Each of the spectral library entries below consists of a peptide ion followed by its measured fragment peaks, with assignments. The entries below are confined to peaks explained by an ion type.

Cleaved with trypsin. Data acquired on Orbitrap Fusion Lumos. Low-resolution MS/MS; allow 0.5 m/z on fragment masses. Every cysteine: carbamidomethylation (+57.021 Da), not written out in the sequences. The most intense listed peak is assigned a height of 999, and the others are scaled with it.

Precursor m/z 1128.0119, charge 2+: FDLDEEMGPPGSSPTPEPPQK
[235.23,35] = a2
[245.01,111] = b2-H2O
[263.08,142] = b2
[372.23,197] = y3
[376.09,48] = b3
[451.25,115] = y4-H2O
[469.25,999] = y4
[473.21,89] = b4-H2O
[491.24,73] = b4
[602.22,94] = b5-H2O
[620.23,58] = b5
[659.73,133] = y13++
[695.36,233] = y6
[731.18,32] = b6-H2O
[749.19,44] = b6
[796.32,29] = y7
[875.36,20] = y8-H2O
[893.44,177] = y8
[919.37,30] = b8-H2O
[1318.60,26] = y13
How sure: secure